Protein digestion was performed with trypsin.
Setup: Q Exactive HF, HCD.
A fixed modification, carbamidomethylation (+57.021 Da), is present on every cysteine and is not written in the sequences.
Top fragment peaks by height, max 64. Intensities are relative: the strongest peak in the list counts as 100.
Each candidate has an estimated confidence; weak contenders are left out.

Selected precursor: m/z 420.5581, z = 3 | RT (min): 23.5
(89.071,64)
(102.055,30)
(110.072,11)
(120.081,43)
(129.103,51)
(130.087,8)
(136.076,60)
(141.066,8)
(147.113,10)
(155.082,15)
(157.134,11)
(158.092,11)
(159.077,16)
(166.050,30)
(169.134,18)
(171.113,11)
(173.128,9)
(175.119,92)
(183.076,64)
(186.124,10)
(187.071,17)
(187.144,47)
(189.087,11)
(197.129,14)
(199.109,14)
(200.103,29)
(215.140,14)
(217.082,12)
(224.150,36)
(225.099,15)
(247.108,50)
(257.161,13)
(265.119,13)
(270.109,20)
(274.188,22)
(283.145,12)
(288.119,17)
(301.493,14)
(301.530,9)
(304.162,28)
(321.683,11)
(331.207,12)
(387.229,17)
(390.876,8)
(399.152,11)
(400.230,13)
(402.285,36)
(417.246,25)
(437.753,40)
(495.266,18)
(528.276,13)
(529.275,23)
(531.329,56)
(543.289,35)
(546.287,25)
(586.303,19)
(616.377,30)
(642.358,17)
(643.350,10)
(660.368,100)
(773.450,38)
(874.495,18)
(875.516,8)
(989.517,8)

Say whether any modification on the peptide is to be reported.
Negative.

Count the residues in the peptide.
11 amino acid residues.

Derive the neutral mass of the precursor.
A neutral mass of 1258.652 Da follows from (m/z − 1.00728) × 3.

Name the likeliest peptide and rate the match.
AQADTLEEKVR
Certainty: 99%
Other candidates: none in contention

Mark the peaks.
102.055 immonium E, 158.092 y_1-NH3, 175.119 y_1, 183.076 b_2-NH3, 200.103 b_2, 257.161 y_2-NH3, 270.109 int ADT-H2O, 274.188 y_2, 288.119 int ADT, 321.683 y_5-H2O++, 387.229 y_6++, 402.285 y_3, 437.753 y_7++, 495.266 y_8++, 531.329 y_4, 586.303 y_10-NH3++, 642.358 y_5-H2O, 660.368 y_5, 773.450 y_6, 874.495 y_7, 989.517 y_8